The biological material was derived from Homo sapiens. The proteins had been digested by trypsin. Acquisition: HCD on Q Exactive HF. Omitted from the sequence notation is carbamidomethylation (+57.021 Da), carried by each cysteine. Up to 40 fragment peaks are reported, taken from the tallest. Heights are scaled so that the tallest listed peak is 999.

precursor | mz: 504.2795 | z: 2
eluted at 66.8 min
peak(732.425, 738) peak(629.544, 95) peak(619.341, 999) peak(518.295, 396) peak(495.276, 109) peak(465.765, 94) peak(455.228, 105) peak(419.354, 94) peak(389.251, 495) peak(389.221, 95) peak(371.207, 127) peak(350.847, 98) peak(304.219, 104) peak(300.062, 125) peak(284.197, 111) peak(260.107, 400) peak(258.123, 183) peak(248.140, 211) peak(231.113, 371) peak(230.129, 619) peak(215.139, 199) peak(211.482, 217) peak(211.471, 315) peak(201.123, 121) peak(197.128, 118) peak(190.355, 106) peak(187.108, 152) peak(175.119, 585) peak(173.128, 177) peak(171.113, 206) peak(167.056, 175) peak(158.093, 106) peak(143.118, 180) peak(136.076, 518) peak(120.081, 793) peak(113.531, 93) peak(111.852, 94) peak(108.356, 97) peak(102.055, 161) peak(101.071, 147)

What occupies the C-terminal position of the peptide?
Arginine [R].

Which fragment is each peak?
y1 175.119, y3 389.251, y4 518.295, y5 619.341, y6 732.425, b3 389.221, y1-NH3 158.093, b2-H2O 258.123, b3-H2O 371.207, a1 101.071, a2 248.140, prec-H2O(2+) 495.276, internal LT-H2O 197.128, internal LT 215.139, Imm-E 102.055, Imm-F 120.081

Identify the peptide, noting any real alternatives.
QFLTELTR
Certainty: 0.99

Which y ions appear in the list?
y1, y3, y4, y5 and y6.

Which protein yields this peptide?
Signal recognition particle 14 kDa protein (SRP14, P37108), residues 8 to 15.

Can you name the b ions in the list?
b3.